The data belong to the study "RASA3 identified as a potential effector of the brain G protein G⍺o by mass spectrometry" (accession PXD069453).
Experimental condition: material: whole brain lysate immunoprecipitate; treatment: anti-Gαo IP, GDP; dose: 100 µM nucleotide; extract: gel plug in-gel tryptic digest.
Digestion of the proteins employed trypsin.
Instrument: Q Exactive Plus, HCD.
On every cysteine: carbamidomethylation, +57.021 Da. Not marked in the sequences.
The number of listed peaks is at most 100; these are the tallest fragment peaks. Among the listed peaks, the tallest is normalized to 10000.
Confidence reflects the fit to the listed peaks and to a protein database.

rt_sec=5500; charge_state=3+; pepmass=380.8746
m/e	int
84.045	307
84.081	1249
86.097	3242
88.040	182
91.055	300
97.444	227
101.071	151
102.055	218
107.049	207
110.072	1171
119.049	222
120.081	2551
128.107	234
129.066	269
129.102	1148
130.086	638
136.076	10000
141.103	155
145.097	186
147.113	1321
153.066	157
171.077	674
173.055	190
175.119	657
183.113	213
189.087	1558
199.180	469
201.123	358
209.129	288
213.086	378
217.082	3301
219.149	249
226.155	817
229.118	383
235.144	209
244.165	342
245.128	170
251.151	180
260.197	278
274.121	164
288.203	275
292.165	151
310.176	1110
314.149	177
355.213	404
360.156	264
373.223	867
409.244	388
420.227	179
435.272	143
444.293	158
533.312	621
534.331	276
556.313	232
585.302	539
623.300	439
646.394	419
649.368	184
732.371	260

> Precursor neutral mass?
(m/z − 1.00728) × 3 = 1139.602 Da.

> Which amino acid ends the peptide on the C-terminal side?
Lysine, symbol K.

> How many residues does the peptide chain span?
The peptide is 9 residues long.

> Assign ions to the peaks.
147.113 → y1
310.176 → y2
409.244 → y3
556.313 → y4
226.155 → b2
373.223 → b3
585.302 → b5
732.371 → b6
129.102 → y1-H2O
130.086 → y1-NH3
292.165 → y2-H2O
209.129 → b2-NH3
355.213 → b3-H2O
213.086 → int PD
245.128 → int PF
360.156 → int FPD
84.081 → immonium K-NH3
88.040 → immonium D
120.081 → immonium F
136.076 → immonium Y

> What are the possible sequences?
KPFPDFVYK
Probability correct: 99%

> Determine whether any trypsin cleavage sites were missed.
No site was missed.